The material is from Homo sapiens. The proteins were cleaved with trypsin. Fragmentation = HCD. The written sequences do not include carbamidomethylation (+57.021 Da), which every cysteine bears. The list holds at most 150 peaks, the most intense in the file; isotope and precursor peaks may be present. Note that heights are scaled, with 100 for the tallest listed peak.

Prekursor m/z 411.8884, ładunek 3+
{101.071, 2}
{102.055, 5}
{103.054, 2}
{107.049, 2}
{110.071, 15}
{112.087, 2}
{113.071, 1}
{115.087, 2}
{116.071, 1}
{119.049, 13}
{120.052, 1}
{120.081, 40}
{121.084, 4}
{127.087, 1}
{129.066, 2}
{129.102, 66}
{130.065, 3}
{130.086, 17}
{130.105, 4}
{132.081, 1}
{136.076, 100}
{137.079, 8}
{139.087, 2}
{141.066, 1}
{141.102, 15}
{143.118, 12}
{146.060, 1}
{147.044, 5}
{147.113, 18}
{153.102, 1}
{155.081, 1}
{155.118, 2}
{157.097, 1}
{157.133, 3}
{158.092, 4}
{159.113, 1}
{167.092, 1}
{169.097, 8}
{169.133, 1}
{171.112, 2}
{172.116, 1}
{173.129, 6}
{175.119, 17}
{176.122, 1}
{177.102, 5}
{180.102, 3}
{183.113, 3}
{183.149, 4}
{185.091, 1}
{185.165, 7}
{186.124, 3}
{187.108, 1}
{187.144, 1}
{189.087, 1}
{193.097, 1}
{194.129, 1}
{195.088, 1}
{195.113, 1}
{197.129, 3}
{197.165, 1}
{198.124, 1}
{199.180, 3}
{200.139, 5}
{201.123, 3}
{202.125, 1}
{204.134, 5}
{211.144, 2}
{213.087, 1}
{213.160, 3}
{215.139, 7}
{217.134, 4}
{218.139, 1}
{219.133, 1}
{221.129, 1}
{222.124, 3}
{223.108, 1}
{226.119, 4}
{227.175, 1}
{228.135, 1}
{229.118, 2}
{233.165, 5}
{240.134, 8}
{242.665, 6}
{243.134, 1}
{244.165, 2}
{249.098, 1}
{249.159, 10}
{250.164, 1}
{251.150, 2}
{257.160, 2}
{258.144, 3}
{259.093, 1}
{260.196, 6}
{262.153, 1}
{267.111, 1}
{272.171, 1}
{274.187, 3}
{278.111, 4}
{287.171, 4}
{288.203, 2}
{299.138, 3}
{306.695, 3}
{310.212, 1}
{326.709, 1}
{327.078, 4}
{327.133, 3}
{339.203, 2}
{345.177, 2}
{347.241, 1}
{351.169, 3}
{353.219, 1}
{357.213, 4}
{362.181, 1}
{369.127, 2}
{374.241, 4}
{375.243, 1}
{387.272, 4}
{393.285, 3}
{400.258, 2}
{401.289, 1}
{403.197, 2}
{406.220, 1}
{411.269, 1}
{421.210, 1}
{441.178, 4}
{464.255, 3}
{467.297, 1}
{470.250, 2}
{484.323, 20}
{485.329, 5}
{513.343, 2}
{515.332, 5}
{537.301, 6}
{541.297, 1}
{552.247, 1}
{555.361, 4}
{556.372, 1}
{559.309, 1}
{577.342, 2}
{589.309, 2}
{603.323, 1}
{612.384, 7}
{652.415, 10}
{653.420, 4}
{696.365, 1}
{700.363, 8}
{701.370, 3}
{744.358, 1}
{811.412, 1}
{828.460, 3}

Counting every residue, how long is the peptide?
9 residues long.

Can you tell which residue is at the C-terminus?
K (lysine).

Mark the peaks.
{"102.055": "Imm-E", "129.102": "y1-H2O", "130.086": "y1-NH3", "130.105": "y1-H2O isotope", "136.076": "Imm-Y", "137.079": "Imm-Y isotope", "147.113": "y1", "249.159": "a2", "250.164": "a2 isotope", "260.196": "y2", "357.213": "y3-NH3", "374.241": "y3", "375.243": "y3 isotope", "403.197": "int. EKY-H2O", "421.210": "int. EKY", "441.178": "int. YYN", "470.250": "y7-H2O++", "537.301": "y4", "700.363": "y5", "701.370": "y5 isotope", "828.460": "y6"}

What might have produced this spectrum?
YLEKYYNLK
ID confidence: 99%

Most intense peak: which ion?
m/z 136.076 represents Imm-Y, namely the immonium ion of tyrosine.

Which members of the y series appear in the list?
y1, y2, y3, y4, y5 and y6.

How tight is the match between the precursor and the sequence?
Calculated m/z: 411.8887; error: -0.6 ppm.

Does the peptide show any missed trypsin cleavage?
The sequence shows 1: after K4.